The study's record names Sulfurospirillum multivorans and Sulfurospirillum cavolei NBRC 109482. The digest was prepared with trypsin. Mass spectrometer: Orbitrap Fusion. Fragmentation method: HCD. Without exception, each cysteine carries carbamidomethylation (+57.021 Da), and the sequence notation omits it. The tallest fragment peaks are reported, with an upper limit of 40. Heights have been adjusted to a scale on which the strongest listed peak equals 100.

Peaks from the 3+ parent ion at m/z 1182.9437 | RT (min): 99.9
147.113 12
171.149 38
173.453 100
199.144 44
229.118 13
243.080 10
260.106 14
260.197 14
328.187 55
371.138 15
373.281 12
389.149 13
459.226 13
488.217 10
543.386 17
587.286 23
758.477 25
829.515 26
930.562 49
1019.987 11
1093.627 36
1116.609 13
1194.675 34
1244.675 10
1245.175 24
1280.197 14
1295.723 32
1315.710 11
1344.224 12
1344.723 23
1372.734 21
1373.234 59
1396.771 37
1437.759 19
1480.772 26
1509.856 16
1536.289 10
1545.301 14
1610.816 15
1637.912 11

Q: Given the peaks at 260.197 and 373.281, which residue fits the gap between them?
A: Spacing 113.084 -> leucine or isoleucine (L/I), residue mass 113.084.

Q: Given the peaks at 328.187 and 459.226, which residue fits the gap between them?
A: A difference of 131.039 is observed; it matches methionine (M), residue mass 131.040.

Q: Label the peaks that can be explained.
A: 147.113 = y1 | 260.197 = y2 | 373.281 = y3 | 543.386 = y5 | 758.477 = y7 | 829.515 = y8 | 930.562 = y9 | 1093.627 = y10 | 1194.675 = y11 | 1295.723 = y12 | 1396.771 = y13 | 1509.856 = y14 | 1637.912 = y16 | 1244.675 = y25++ | 1280.197 = y26++ | 1315.710 = y27++ | 1344.224 = y28++ | 1372.734 = y29++ | 1480.772 = y31++ | 199.144 = b2 | 328.187 = b3 | 459.226 = b4 | 587.286 = b5 | 1536.289 = y32-NH3++ | 171.149 = a2 | 229.118 = int. VE | 260.106 = int. MQ | 371.138 = int. EMQ-H2O | 389.149 = int. EMQ | 488.217 = int. VEMQ | 1245.175 = y25++ isotope | 1344.723 = y28++ isotope | 1373.234 = y29++ isotope

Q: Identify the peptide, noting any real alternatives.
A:
#1 VVEMQSEGGAAGTVHGSLQAGALTTTYTASQGLLLK (99%)

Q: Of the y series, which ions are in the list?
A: y1, y2, y3, y5, y7, y8, y9, y10, y11, y12, y13, y14, y16, y25, y26, y27, y28, y29 and y31.